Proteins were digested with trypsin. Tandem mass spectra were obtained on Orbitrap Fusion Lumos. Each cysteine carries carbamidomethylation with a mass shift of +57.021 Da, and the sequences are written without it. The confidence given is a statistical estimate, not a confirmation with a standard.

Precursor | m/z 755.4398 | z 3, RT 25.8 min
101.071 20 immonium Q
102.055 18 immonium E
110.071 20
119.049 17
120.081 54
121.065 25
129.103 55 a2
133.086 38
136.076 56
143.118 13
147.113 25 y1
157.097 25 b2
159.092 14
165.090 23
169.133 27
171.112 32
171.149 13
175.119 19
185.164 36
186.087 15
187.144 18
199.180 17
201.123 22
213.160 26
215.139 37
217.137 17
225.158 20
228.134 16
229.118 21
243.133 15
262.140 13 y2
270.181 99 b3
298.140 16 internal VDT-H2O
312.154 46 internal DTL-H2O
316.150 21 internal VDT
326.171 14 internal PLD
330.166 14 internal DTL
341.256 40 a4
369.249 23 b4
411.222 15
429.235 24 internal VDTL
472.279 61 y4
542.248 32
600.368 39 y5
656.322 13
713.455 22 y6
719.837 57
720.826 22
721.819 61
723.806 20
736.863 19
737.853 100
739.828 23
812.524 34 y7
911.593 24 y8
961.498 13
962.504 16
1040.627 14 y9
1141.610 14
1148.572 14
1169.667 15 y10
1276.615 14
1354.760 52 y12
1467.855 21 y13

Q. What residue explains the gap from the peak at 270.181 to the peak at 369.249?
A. For a gap of 99.068, the match is valine (V), with residue mass 99.068.

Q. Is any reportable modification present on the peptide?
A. No, there is none to report.

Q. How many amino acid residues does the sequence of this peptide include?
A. 21 residues long.

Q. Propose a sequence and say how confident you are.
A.
1. VGLVVDTLIGQEEVVIKPLDK (prob. 0.99)